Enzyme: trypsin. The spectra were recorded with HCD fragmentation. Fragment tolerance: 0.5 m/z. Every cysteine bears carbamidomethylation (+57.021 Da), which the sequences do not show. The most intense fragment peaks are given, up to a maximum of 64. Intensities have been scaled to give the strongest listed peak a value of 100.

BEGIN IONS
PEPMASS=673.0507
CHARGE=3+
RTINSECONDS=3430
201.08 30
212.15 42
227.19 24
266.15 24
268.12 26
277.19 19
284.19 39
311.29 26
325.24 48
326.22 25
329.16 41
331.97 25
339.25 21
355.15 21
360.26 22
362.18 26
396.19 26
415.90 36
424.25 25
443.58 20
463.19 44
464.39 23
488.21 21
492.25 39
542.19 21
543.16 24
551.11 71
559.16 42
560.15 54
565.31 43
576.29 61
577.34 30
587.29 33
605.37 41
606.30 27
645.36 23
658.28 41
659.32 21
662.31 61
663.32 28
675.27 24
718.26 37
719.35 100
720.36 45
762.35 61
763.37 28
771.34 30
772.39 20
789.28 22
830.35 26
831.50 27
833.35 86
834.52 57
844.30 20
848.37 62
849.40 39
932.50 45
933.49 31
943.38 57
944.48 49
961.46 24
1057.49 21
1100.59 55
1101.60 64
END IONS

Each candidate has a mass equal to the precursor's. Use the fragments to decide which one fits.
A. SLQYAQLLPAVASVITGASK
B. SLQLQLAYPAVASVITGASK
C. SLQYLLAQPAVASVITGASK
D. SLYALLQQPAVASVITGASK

C.

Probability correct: 99%
Identified fragments: {"201.08": "b2", "329.16": "b3", "362.18": "y4", "463.19": "y5", "492.25": "b4", "543.16": "b10^2", "551.11": "y12^2", "576.29": "y6", "577.34": "y6 M+1", "587.29": "b5-H2O", "605.37": "b5", "675.27": "y7", "718.26": "b6", "762.35": "y8", "789.28": "b7", "833.35": "y9", "834.52": "y9 M+1", "932.50": "y10", "933.49": "y10 M+1", "1100.59": "y12"}